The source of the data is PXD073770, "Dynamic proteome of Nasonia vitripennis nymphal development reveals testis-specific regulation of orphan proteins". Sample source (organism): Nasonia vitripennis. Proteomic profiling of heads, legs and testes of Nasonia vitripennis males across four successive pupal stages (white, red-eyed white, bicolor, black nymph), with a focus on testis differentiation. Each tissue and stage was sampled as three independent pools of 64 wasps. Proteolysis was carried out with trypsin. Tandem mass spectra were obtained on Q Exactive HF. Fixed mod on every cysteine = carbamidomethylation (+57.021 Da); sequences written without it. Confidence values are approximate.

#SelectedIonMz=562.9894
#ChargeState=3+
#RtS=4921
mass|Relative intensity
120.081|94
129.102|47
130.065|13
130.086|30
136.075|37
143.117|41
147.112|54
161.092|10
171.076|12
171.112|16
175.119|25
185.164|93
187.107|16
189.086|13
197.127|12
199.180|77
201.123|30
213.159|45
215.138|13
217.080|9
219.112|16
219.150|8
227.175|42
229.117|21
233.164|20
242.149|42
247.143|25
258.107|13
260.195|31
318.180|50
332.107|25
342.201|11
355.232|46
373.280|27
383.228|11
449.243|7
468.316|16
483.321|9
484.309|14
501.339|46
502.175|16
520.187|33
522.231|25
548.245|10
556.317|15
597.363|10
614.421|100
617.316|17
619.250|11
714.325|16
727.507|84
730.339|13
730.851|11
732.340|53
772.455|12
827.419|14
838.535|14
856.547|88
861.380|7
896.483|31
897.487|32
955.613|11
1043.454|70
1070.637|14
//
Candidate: LVSTSEDVEILQIIK
Assignment confidence: firm
Mods: none
Mass error: +0.7 ppm
Cleavages seen: 10 of 14
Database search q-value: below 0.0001
Protein match: Uncharacterized protein (100120779, A0A7M7G992)
Organism: Nasonia vitripennis
Neutral mass: 1685.946 Da
Order not fixed by the main ion series: L1-V2, S3-E6
What each peak is: 614.42 y5, 185.16 a2, 856.55 y7, 727.51 y6, 147.11 y1, 732.34 b7, 129.10 y1-H2O, 501.34 y4, 355.23 int. ILQ, 213.16 b2, 260.20 y2, 130.09 y1-NH3, 373.28 y3, 332.11 int. SED, 617.32 b6, 468.32 int. ILQI, 714.33 b7-H2O, 484.31 y4-NH3, 1070.64 y9, 838.54 y7-H2O, 383.23 b4-H2O, 955.61 y8, 342.20 int. VEI